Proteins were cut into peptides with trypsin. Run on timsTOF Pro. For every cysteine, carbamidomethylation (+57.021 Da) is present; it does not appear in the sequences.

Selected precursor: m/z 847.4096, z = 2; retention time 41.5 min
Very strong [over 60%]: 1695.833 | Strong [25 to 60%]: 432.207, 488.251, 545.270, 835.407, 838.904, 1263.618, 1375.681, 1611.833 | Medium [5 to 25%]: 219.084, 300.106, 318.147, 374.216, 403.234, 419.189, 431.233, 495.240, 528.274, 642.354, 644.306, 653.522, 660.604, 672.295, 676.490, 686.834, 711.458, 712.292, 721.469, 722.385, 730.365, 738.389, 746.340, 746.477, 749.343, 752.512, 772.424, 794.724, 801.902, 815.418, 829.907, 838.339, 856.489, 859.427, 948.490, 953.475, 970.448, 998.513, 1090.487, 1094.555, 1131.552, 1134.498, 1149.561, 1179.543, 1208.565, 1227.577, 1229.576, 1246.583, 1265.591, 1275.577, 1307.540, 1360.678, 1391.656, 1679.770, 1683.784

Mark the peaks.
- y3, 374.216
- y4, 488.251
- y7, 835.407
- y8, 948.490
- y10, 1149.561
- y11, 1263.618
- y13(2+), 738.389
- b2, 219.084
- b3, 318.147
- b4, 431.233
- b5, 545.270
- b7, 746.340
- b8, 859.427
- b13, 1391.656
- y10-H2O, 1131.552
- y11-NH3, 1246.583
- a4, 403.234
- precursor-CH4SO(2+), 815.418
- precursor-NH3(2+), 838.904

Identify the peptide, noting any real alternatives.
SMVINSNIM(+15.99)SLNAQR
Match probability: 99%
Lower-ranked matches: none in contention

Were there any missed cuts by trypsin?
Count: 0.

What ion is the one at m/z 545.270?
Ion: b5. m/z: 545.270. Corresponds to the first 5 residues (SMVIN), charge 1+.